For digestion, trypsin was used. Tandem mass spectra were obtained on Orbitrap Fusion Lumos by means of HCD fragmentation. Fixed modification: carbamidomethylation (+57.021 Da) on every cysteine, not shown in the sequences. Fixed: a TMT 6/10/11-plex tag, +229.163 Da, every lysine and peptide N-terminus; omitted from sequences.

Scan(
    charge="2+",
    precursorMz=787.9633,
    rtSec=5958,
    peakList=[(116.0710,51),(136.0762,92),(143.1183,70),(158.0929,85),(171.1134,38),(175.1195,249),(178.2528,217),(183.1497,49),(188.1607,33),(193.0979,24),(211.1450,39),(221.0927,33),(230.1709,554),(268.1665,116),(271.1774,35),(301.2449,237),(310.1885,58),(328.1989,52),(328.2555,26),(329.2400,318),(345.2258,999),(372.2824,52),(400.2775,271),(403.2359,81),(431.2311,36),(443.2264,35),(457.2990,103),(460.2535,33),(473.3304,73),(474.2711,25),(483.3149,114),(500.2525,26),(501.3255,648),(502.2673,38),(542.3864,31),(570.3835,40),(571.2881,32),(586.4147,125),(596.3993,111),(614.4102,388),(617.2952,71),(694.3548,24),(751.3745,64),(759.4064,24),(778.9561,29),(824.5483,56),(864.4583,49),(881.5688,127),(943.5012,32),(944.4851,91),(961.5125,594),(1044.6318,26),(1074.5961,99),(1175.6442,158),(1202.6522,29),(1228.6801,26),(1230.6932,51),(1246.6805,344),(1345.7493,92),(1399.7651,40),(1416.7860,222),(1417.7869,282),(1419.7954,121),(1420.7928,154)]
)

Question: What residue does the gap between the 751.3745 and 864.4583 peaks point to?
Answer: Delta = 113.0838; match: leucine or isoleucine (L/I) (residue mass 113.0841).

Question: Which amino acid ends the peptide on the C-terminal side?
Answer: Arginine, R.

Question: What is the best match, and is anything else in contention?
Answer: VATIPLGYADGLR
Confidence: secure, 99%

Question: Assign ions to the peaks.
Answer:
345.23: y3
501.33: b3
961.51: y9
230.17: whole tag
614.41: b4
1246.68: y12
329.24: b1
400.28: b2
175.12: y1
301.24: a1
1175.64: y11
881.57: b7
586.41: a4
268.17: int. PLG
483.31: b3-H2O
596.40: b4-H2O
1074.60: y10
136.08: Y immonium
944.49: y9-NH3
158.09: y1-NH3
473.33: a3
617.30: int. PLGYAD
143.12: int. LG-CO
751.37: y7
824.55: b6
328.20: y3-NH3
372.28: a2
1230.69: b10
183.15: int. IP-CO
864.46: y8
211.15: int. IP
502.27: int. PLGYA
171.11: int. LG
431.23: int. PLGY
271.18: y2-NH3
443.23: y4-NH3
460.25: y4
221.09: int. GY
943.50: y9-H2O
778.96: p-H2O²⁺
1228.68: y12-H2O
1044.63: b8
193.10: int. GY-CO
694.35: y6

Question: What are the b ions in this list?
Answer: b1, b2, b3, b4, b6, b7, b8 and b10.

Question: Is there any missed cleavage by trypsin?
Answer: Missed sites: 0.